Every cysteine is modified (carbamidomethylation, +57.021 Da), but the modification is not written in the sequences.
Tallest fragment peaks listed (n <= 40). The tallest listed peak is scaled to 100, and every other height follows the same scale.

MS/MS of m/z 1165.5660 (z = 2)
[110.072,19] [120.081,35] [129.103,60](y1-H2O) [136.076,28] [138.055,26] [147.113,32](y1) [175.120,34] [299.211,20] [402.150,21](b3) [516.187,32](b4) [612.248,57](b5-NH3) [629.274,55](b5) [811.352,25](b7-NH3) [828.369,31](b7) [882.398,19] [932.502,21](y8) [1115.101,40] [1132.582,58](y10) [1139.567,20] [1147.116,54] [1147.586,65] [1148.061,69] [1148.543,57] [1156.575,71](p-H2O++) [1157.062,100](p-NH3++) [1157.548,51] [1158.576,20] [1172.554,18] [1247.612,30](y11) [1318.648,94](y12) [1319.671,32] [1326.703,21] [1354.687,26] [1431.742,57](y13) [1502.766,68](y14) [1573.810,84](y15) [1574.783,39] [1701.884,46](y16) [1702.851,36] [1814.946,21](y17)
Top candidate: (ac)-QCANLQAAIADAEQRGEMALK, 85% / another sequence or form, 15%
Mods: acetylation on the N-terminus; Elemental formula: C95H160N30O34S2; Precursor error: +0.9 ppm; Bonds covered: 11 of 20; Observed mass: 2329.117 Da

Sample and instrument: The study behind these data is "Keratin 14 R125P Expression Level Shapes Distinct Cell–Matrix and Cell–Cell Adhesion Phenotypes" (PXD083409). The sample was prepared from Homo sapiens. Recorded for this sample: material: integrin adhesion complexes from keratinocytes; time: 72 h culture; extract: DTBP-crosslinked integrin adhesion complex isolation, in-gel trypsin digestion. The protein sample was treated with trypsin for digestion. Spectrometer: Q Exactive HF.